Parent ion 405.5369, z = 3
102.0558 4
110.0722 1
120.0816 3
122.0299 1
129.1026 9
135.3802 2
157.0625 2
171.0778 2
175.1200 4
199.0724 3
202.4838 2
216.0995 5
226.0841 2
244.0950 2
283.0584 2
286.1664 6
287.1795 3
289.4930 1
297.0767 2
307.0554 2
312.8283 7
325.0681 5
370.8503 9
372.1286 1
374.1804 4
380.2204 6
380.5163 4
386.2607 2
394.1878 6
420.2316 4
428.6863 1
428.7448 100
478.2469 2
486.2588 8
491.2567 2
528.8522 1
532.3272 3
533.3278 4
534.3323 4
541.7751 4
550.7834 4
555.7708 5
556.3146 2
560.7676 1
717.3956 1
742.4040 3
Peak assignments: 102.06 is E immonium | 175.12 is y1 | 216.10 is a2 | 226.08 is b2-H2O | 244.10 is b2 | 286.17 is y6+++ | 287.18 is y4++ | 380.22 is y5++ | 420.23 is y6-NH3++ | 428.74 is y6++ | 486.26 is y7++ | 541.78 is y8-H2O++ | 550.78 is y8++ | 742.40 is y5-NH3
Plausible peptides:
  NEDPWERLR (99%)
Precursor mass error: +4.0 ppm
Explained intensity: 62%
Bond coverage: 6 of 8
Order not shown by the fragments: E6-L8

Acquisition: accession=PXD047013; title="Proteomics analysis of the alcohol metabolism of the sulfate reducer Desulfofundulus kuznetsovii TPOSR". Sample: Desulfofundulus sp. TPOSR. Recorded for this sample: strain: TPOSR (DSM 110707); genome: GCF_011393055.1; material: cells; treatment: methanol (20 mM) as electron donor; time: mid-exponential phase. Enzymatic digestion was performed using trypsin. Fragment spectra were generated by HCD and measured on Orbitrap Exploris 480.